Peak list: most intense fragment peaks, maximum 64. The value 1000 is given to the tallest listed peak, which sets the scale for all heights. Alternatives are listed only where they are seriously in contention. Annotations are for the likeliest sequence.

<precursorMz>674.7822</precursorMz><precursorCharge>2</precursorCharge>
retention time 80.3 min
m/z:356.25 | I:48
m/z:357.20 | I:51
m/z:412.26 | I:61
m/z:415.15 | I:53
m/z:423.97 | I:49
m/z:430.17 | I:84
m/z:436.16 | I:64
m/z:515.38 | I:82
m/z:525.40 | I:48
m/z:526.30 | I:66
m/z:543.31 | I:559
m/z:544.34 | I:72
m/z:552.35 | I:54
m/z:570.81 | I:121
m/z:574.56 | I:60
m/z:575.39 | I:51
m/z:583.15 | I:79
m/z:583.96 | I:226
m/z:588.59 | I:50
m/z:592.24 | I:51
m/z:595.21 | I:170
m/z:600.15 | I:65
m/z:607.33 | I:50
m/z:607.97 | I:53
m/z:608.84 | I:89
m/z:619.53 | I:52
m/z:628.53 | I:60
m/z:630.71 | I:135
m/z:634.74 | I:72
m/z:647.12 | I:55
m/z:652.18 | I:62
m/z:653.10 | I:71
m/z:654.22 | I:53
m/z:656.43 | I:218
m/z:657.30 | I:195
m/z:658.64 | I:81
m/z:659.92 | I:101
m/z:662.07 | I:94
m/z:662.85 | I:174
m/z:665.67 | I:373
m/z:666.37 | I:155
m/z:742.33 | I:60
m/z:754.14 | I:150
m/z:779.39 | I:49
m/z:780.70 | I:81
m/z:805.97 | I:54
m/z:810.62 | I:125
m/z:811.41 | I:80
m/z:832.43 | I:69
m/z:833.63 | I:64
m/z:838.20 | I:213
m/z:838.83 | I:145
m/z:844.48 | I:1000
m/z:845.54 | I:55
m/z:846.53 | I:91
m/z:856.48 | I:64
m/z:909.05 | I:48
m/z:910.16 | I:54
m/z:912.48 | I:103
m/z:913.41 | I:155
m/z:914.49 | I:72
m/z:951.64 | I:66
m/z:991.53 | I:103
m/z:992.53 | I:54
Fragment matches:
parent-H2O^2 665.67
y8 595.21
y12 913.41
b9 754.14
y12 13C 914.49
y11 856.48
b5 436.16
y9 742.33
b8 607.33
Leading candidate: SSGGFGGGFGGGSGGGF [tentative] or GGSFGGGSFGGGSFGGG [speculative]
Another sequence also explains some of the peaks.

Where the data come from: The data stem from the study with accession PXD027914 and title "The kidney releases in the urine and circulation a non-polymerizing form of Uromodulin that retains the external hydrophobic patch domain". The sample was sourced from Homo sapiens. Recorded for this sample: method: Orbitrap Fusion Lumos, chymotrypsin digest, CID. Protease for the digest: chymotrypsin. Ions fragmented via CID. Fragments were measured at unit resolution, so match them within 0.5 m/z.